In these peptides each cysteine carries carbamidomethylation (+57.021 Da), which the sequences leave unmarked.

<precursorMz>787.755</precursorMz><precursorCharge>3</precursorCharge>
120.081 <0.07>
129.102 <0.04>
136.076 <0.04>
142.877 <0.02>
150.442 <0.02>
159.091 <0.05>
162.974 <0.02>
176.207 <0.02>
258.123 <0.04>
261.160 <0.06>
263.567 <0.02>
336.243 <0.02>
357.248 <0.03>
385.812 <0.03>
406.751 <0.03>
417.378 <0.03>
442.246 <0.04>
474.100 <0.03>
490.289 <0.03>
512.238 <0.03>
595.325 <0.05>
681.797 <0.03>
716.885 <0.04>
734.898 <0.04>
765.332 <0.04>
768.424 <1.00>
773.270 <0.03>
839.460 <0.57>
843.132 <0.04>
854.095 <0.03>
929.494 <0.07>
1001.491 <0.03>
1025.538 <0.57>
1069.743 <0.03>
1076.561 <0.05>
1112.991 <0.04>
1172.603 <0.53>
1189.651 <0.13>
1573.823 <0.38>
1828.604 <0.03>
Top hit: ESKKEDLVFIFWAPENAPLK (high)
Mods: none
Molecular formula: C112H169N25O31
Calculated mass: 2360.2416 Da
Share of listed intensity explained: 75%
Cleavages seen: 7 of 19
Organism: Mus musculus
Observed mass: 2360.243 Da
Identified fragments:
* 120.081 = imm. F
* 129.102 = y1-H2O
* 159.091 = imm. W
* 258.123 = internal-WA
* 261.160 = internal-FI
* 357.248 = y3
* 595.325 = b10++
* 716.885 = y12++
* 768.424 = y7
* 839.460 = y8
* 929.494 = b8
* 1025.538 = y9
* 1076.561 = b9
* 1172.603 = y10
* 1189.651 = b10

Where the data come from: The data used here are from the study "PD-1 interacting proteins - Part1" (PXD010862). Organism of origin: Mus musculus. Sample details: material: CD4+ effector T cells; extract: Strep-Tactin affinity purification of PD-1 complexes. Proteolysis: trypsin. MS used: Orbitrap Fusion Lumos. These are deconvoluted peaks, so an ion of higher charge, the precursor included, can appear at its 1+ m/z.